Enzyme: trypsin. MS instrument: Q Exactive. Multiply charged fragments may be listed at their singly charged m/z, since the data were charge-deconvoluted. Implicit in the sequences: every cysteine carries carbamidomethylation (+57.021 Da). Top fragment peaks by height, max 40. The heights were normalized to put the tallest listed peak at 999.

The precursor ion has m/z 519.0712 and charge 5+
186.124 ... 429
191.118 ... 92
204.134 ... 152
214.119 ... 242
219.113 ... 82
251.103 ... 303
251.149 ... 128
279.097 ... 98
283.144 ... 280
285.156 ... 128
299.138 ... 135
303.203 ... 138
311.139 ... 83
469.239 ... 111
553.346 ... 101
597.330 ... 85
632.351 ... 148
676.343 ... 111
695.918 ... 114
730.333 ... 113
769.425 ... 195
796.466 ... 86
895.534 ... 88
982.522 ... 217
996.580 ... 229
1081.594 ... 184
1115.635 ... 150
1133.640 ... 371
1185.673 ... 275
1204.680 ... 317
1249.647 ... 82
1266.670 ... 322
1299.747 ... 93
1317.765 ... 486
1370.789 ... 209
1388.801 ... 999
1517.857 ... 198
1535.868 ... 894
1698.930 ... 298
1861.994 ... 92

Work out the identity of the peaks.
204.13 (y2), 303.20 (y3), 553.35 (y5), 796.47 (y7), 895.53 (y8), 996.58 (y9), 1133.64 (y10), 1204.68 (y11), 1317.77 (y12), 1388.80 (y13), 1535.87 (y14), 1698.93 (y15), 1861.99 (y16), 214.12 (b2), 285.16 (b3), 730.33 (b7), 1115.64 (y10-H2O), 1299.75 (y12-H2O), 1370.79 (y13-H2O), 1517.86 (y14-H2O), 469.24 (b5-H2O), 186.12 (a2), 191.12 (int(FA-CO)), 219.11 (int(FA)), 251.10 (int(DY-CO)), 251.15 (int(HL)), 279.10 (int(DY)), 283.14 (int(YF-CO)), 311.14 (int(YF))

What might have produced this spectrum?
NVATTQDYYFALAHTVKDHLVGK
ID confidence: 0.99

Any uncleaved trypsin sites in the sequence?
Missed cleavages: 1; C-terminal to K17.

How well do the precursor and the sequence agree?
With a calculated m/z of 519.0709, the error comes to +0.6 ppm.